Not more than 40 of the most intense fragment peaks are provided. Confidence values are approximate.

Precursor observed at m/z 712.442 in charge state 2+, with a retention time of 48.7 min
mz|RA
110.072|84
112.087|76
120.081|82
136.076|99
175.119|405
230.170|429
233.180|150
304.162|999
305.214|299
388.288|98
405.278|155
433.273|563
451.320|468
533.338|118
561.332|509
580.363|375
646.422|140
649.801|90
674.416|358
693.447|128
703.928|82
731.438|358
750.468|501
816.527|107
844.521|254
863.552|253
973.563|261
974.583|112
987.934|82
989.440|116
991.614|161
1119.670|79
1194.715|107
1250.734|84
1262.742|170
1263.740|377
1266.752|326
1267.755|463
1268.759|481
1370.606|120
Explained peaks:
433.273,b1+
561.332,b2+
750.468,y4+
451.320,y1+
580.363,y2+
674.416,b3+
731.438,b4+
305.214,cleaved tag
973.563,b6+
844.521,b5+
863.552,y5+
991.614,y6+
405.278,a1+
646.422,a3+
693.447,y3+
533.338,a2+
974.583,y6-NH3+
816.527,a5+
703.928,prec-NH3++
Best candidate: [+304.2071]-QQLGIEK[+304.2071]
ID confidence: 50%
Alternative assignments: [+304.2071]-QQLGLEK[+304.2071] (50%)

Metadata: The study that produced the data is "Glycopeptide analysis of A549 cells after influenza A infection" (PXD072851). Conditions of this sample: organism: Homo sapiens; influenza A virus; strain: A549; material: cells; fraction: F13. Digest: trypsin. Fragmentation | HCD.